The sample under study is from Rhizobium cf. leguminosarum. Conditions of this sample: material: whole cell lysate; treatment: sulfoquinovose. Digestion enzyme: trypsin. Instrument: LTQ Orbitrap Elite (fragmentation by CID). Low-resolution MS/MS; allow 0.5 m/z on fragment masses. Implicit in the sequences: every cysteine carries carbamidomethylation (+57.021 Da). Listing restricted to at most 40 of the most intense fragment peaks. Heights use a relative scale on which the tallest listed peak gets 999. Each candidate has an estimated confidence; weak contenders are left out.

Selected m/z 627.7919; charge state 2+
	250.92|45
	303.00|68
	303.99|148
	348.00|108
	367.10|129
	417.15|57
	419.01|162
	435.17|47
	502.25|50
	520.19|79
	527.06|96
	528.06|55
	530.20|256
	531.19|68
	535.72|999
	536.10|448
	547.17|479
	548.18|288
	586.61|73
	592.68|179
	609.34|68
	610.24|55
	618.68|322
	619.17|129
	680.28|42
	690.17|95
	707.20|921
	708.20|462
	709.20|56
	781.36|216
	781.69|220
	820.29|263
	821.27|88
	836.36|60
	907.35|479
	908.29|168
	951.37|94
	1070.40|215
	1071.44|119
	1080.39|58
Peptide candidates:
* ALYSLCGADER (0.99)
Mods: only the fixed ones
Elemental formula: C52H83N15O19S
Monoisotopic mass: 1253.5710 Da
Cleavages seen: 9 of 10
Peak labels: 303.99 is y2, 419.01 is y3, 547.17 is y5, 707.20 is y6, 820.29 is y7, 907.35 is y8, 1070.40 is y9, 535.72 is y9 2+, 592.68 is y10 2+, 348.00 is b3, 435.17 is b4, 836.36 is b8, 951.37 is b9, 1080.39 is b10, 417.15 is b4-H2O, 530.20 is b5-H2O, 520.19 is a5, 680.28 is a6, 690.17 is y6-NH3 or b6-H2O, 618.68 is precursor-H2O 2+, 531.19 is b5-H2O isotope, 821.27 is y7 isotope, 908.29 is y8 isotope, 1071.44 is y9 isotope